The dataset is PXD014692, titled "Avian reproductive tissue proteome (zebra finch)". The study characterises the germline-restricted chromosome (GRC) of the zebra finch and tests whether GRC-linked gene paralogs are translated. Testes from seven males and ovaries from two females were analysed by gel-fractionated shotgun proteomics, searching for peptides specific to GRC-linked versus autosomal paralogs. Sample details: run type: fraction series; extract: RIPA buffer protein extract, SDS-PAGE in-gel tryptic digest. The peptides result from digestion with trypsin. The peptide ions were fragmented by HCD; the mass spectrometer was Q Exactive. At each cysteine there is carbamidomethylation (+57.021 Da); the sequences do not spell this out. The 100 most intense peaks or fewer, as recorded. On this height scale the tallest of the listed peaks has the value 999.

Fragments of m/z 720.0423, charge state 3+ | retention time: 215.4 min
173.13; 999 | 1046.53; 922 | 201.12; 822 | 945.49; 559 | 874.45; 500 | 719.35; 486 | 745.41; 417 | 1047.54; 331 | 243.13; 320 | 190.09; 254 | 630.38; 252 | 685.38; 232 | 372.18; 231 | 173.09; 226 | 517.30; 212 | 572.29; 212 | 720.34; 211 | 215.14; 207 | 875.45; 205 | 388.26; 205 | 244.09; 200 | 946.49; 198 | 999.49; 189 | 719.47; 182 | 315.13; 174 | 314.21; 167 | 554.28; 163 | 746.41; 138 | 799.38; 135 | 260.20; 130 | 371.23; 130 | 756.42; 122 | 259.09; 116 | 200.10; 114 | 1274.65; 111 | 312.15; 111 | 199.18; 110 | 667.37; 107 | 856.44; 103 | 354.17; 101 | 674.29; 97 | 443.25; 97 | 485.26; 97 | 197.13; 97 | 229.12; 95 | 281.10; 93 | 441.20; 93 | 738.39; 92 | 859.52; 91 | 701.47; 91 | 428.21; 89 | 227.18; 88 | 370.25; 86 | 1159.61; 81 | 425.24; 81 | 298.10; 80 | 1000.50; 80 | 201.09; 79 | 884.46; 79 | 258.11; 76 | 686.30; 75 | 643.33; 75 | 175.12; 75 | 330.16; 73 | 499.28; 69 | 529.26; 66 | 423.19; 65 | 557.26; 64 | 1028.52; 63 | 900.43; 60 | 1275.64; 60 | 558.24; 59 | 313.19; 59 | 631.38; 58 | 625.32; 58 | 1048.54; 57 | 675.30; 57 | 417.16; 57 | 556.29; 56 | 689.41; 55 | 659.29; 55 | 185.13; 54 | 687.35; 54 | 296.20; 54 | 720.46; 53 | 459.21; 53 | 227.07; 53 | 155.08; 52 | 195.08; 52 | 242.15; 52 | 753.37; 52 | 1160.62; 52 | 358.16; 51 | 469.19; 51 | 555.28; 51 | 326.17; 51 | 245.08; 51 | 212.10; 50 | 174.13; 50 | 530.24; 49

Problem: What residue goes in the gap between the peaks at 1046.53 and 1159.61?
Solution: The interval measures 113.08 and matches leucine or isoleucine (L/I), residue mass 113.08.

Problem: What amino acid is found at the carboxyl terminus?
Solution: Lysine, symbol K.

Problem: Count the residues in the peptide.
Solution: The peptide has 19 residues.

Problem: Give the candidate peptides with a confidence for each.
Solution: SLLEELAQN[+0.9840]ITAEDLEQLK (confidence 90%) or SLLEELAQ[+0.9840]NITAEDLEQLK (confidence 5%)

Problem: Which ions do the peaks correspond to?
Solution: 155.08 int. TA-H2O, 173.09 int. TA, 173.13 a2, 174.13 a2 M+1, 185.13 int. LA, 197.13 int. IT-H2O, 199.18 int. LL-CO, 200.10 int. AQ, 201.09 int. AE, 201.12 b2, 215.14 int. IT, 227.07 int. ED-H2O, 227.18 int. LL, 229.12 int. N[+0.9840]I, 242.15 int. QL, 243.13 int. LE, 244.09 int. QN[+0.9840], 245.08 int. ED, 258.11 int. EQ, 259.09 int. EE, 260.20 y2, 296.20 b3-H2O, 312.15 int. N[+0.9840]IT-H2O, 313.19 int. LAQ, 314.21 b3, 315.13 int. AQN[+0.9840], 330.16 int. N[+0.9840]IT, 354.17 int. LEE-H2O, 358.16 int. EDL, 370.25 y3-H2O, 371.23 y3-NH3, 372.18 int. LEE, 388.26 y3, 417.16 int. TAED, 425.24 b4-H2O, 428.21 int. LAQN[+0.9840], 443.25 b4, 485.26 int. LLEE, 499.28 y4-H2O, 517.30 y4, 554.28 b5-H2O, 555.28 b5-H2O M+1, 572.29 b5, 630.38 y5, 631.38 y5 M+1, 667.37 b6-H2O, 685.38 b6, 745.41 y6, 746.41 y6 M+1, 756.42 b7, 856.44 y7-H2O, 874.45 y7, 875.45 y7 M+1, 884.46 b8, 945.49 y8, 946.49 y8 M+1, 999.49 b9, 1000.50 b9 M+1, 1028.52 y9-H2O, 1046.53 y9, 1047.54 y9 M+1, 1048.54 y9 M+2, 1159.61 y10, 1160.62 y10 M+1, 1274.65 y11